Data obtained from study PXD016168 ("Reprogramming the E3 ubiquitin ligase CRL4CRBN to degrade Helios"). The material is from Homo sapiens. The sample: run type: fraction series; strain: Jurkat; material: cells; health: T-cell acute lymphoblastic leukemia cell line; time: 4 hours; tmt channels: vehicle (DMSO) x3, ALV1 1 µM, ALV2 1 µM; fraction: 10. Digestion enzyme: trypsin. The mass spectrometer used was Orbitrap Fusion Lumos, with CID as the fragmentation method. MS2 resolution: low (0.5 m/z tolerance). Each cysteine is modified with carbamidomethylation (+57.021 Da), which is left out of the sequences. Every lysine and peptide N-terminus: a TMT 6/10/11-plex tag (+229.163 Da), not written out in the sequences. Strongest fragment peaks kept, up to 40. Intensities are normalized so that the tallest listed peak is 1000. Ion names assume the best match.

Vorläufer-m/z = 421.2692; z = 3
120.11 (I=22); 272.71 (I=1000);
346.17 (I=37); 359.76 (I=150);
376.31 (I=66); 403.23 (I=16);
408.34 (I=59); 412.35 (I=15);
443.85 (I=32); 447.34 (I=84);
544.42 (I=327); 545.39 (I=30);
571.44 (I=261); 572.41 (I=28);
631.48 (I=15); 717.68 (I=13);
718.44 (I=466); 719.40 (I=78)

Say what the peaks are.
376.31: y1 +K
447.34: y2 +A
544.42: y3 +P
272.71: y3++
346.17: y4++ +F
571.44: b3 +IDI
718.44: b4 +F
359.76: b4++
408.34: b5++ +P
443.85: b6++ +A
120.11: Imm-F
545.39: y3 isotope
572.41: b3 isotope
719.40: b4 isotope

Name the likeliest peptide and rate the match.
IDIFPAK
Certainty: very strong, 99%

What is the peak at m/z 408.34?
Identity of m/z 408.34: b5++ - the first 5 residues (IDIFP), charge 2+.

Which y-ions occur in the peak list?
y1, y2, y3 and y4.

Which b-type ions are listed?
b3, b4, b5 and b6.